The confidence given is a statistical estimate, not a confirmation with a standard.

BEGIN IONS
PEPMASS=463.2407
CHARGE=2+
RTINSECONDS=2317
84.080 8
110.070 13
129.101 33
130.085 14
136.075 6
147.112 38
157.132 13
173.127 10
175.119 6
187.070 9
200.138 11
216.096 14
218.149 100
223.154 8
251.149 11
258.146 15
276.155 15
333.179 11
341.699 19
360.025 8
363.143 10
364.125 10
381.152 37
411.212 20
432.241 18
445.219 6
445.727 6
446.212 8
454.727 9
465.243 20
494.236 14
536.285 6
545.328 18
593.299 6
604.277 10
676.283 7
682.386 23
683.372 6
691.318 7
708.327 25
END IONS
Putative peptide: NEHIVDAK
Est. probability: 99%
Lower-ranked matches: none in contention
PTMs: none
Mass error: +0.4 ppm
Backbone bonds with an ion: 6 of 7
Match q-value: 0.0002
Observed mass: 924.467 Da
Order not fixed by the main ion series: N1-E2
Peak labels: 218.149: y2, 147.112: y1, 381.152: b3, 129.101: y1-H2O, 708.327: b6, 682.386: y6, 465.243: internal HIVD, 341.699: y6 2+, 432.241: y4, 545.328: y5, 130.085: y1-NH3, 494.236: b4, 216.096: a2, 110.070: immonium H, 200.138: y2-H2O, 333.179: y3, 251.149: internal HI, 364.125: b3-NH3, 363.143: b3-H2O, 454.727: precursor-NH3 2+, 187.070: internal DA, 223.154: internal HI-CO, 84.080: immonium K-NH3, 691.318: b6-NH3, 593.299: b5

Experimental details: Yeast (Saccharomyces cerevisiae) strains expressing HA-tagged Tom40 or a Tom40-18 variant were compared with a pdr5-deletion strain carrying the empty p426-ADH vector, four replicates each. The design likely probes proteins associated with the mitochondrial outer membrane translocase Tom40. Recorded for this sample: organism: Saccharomyces cerevisiae. Enzymatic digestion was performed using trypsin. MS2 fragmentation method: HCD.